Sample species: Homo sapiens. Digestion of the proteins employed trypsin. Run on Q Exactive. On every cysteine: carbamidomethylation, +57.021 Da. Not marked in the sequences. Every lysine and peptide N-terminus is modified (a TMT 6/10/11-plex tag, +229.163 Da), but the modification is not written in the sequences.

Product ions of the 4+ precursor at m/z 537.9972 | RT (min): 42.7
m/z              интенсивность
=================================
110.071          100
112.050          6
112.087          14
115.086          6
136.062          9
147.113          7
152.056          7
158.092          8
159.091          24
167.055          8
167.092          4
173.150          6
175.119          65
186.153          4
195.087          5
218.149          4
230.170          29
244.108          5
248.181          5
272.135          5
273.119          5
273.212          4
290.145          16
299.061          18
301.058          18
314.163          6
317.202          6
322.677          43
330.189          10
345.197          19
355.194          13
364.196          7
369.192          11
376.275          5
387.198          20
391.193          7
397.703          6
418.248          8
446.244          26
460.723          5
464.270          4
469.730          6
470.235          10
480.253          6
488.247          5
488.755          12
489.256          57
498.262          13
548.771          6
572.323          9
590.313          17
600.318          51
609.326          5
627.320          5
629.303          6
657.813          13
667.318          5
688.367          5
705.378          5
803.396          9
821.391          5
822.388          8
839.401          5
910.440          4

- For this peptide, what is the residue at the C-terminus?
  Arginine (R).

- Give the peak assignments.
  110.071: immonium H | 175.119: y1 | 600.318: b4 | 322.677: y5++ | 230.170: intact tag | 446.244: b2 | 159.091: immonium W | 345.197: b1 | 290.145: y2 | 112.087: immonium R-NH3 | 657.813: y12-H3PO4++ | 369.192: b5++ | 470.235: internal-PRTD | 572.323: a4 | 418.248: a2 | 158.092: y1-NH3 | 364.196: y6-H3PO4++ | 391.193: y3 | 397.703: b6++ | 317.202: a1 | 469.730: b8++ | 314.163: y5-NH3++ | 629.303: y11-H3PO4++ | 272.135: y2-H2O | 244.108: internal-GW | 460.723: b8-H2O++ | 627.320: y5-NH3 | 273.119: y2-NH3 | 195.087: internal-GH | 167.092: internal-GH-CO

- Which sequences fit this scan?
  DTPGHGSGWAET[Phospho]PRTDR [confident]

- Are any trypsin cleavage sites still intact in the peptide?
  Cleavage was missed after R14, for a total of 1.

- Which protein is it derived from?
  Splicing factor 3B subunit 1 (SF3B1, O75533), residues 302 to 318.

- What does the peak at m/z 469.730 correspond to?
  Ion: b8++. m/z: 469.730. Corresponds to the first 8 residues (DTPGHGSG), charge 2+.